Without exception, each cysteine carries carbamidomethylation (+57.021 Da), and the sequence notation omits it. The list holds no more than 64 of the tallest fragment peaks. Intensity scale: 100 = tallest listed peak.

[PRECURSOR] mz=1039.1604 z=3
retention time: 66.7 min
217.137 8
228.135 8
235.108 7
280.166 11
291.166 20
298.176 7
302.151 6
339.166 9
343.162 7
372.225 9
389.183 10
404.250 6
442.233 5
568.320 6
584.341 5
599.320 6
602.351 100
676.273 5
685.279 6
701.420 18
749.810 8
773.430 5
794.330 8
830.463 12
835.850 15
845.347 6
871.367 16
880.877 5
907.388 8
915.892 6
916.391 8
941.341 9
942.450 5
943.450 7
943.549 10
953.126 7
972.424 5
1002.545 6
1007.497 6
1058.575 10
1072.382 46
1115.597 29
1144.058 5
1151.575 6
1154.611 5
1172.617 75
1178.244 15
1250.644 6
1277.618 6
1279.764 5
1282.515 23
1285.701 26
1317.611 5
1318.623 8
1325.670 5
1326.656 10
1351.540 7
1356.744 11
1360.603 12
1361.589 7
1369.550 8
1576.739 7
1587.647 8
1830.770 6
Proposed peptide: DGDDLHCQMPISFATAALGGDLEVPTLSGK (prob. 0.99)
Modified residues: only the fixed ones
Calculated monoisotopic mass: 3114.4638 Da
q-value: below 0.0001
Annotation:
* 291.166 = y3
* 404.250 = y4
* 602.351 = y6
* 701.420 = y7
* 830.463 = y8
* 943.549 = y9
* 1058.575 = y10
* 1115.597 = y11
* 1172.617 = y12
* 1285.701 = y13
* 1356.744 = y14
* 941.341 = b8
* 1072.382 = b9
* 1282.515 = b11
* 1369.550 = b12
* 685.279 = b12(2+)
* 1587.647 = b14
* 794.330 = b14(2+)
* 1830.770 = b17
* 915.892 = b17(2+)
* 584.341 = y6-H2O
* 1154.611 = y12-H2O
* 1351.540 = b12-H2O
* 676.273 = b12-H2O(2+)
* 749.810 = b13-H2O(2+)
* 835.850 = b15-H2O(2+)
* 871.367 = b16-H2O(2+)
* 907.388 = b17-NH3(2+)
* 228.135 = internal LGG
* 235.108 = internal SF
* 280.166 = internal PIS-H2O
* 298.176 = internal PIS
* 343.162 = internal LGGD
* 916.391 = b17(2+) isotope

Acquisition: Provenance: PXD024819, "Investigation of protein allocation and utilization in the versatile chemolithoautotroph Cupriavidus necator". The sample material stems from Cupriavidus necator H16. Recorded for this sample: strain: H16 (DSM 428); genome: GCA_000009285.2; material: whole cells; setting: chemostat steady state; medium: minimal medium, ammonium limitation (fructose carbon source); dilution rate: 0.25 per hour. Digestion enzyme: trypsin. Measured on Q Exactive HF (HCD).